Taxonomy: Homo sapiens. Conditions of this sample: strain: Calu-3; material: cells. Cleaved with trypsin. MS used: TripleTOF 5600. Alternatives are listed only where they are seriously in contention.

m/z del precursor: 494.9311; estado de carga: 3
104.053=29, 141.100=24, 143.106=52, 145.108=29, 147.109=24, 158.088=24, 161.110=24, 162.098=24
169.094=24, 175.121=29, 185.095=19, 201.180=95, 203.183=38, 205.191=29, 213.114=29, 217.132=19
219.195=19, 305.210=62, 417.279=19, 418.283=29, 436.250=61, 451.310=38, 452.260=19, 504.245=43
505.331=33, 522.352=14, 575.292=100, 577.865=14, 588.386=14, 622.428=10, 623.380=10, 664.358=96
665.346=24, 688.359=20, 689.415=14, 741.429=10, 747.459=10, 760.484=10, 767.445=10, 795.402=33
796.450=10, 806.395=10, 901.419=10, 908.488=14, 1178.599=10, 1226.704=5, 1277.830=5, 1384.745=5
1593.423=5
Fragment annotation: 175.121 = y1+ +R, 504.245 = y5+, 575.292 = y6+ +A, 436.250 = b1+ +(+304.21)-M, 664.358 = b3+ +ID, 795.402 = b4+ +M, 908.488 = b5+ +L, 104.053 = immonium M, 305.210 = intact tag
Hits: {"(+304.21)-MIDMLAANSGR": "98%"}
Modified residues: an iTRAQ 8-plex tag on the N-terminus
Elemental formula: C54[13C]7H107N18[15N]O19S2
Calculated mass: 1481.7637 Da
Precursor error: +5.2 ppm
Explained intensity: 36%
Backbone bonds with an ion: 6 of 10
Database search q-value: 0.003
Protein match: Probable ATP-dependent RNA helicase DDX46 (DDX46, Q7L014)
Residues: 506-516
Taxon: Homo sapiens
Observed mass: 1481.771 Da